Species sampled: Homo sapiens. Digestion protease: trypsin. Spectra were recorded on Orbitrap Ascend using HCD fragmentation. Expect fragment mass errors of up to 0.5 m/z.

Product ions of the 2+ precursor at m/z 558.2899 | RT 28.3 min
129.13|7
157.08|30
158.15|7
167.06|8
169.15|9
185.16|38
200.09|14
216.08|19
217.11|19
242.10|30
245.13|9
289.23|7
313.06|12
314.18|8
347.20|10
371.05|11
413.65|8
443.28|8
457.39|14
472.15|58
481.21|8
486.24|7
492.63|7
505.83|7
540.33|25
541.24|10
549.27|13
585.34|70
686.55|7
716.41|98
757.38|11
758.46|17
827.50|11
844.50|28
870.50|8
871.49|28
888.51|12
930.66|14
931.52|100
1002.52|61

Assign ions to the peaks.
y2 +GR[+10.0083] (242.10); y4 +TE (472.15); y5 +I (585.34); y6 +M (716.41); y7 +Q (844.50); y8 +S (931.52); y9 +A (1002.52); y7-17 (827.50); y7-18(2+) (413.65); y8-18(2+) (457.39); a2 (157.08); y1 or b2 (185.16); precursor-18(2+) (549.27)

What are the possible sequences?
IASQMITEGR[+10.0083]
Posterior probability: 0.99

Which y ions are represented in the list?
y2, y4, y5, y6, y7, y8 and y9.